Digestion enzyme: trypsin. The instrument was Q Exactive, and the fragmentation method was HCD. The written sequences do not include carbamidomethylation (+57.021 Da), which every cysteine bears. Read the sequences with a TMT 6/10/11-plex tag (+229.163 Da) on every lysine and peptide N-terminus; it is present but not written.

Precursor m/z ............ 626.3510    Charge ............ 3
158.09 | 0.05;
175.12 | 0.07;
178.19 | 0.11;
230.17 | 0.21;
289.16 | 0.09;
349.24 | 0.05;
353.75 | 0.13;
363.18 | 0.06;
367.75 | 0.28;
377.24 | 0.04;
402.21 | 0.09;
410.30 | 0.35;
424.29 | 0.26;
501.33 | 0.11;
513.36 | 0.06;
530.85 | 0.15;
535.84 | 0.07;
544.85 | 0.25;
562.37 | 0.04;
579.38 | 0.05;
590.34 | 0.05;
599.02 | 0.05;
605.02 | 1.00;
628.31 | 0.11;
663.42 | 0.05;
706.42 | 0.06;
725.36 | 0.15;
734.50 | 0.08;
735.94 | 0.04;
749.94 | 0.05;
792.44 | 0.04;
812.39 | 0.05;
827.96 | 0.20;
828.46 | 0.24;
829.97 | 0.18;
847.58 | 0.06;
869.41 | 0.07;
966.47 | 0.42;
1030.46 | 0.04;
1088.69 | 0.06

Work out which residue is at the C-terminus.
Arginine [R].

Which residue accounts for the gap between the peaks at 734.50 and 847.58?
Observed 113.08, residue mass 113.08, matched to leucine or isoleucine (L/I).

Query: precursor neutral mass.
Result 1876.031 Da; calc: (m/z − 1.00728) × 3.

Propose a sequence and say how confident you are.
- FKIPGSPPESM(+15.99)GR [confident]

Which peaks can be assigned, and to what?
158.09 → y1-NH3
175.12 → y1
230.17 → whole tag
349.24 → a1
367.75 → b2(2+)
377.24 → b1
402.21 → y4-CH4SO
424.29 → b3(2+)
501.33 → b5(2+)
535.84 → b6-H2O(2+)
544.85 → b6(2+)
605.02 → p-CH4SO(3+)
628.31 → y6-CH4SO
706.42 → b9(2+)
725.36 → y7-CH4SO
734.50 → b2
749.94 → b10(2+)
812.39 → y8-CH4SO
847.58 → b3
869.41 → y9-CH4SO
966.47 → y10-CH4SO
1030.46 → y10
1088.69 → b6

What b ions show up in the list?
b1, b2, b3, b5, b6, b9 and b10.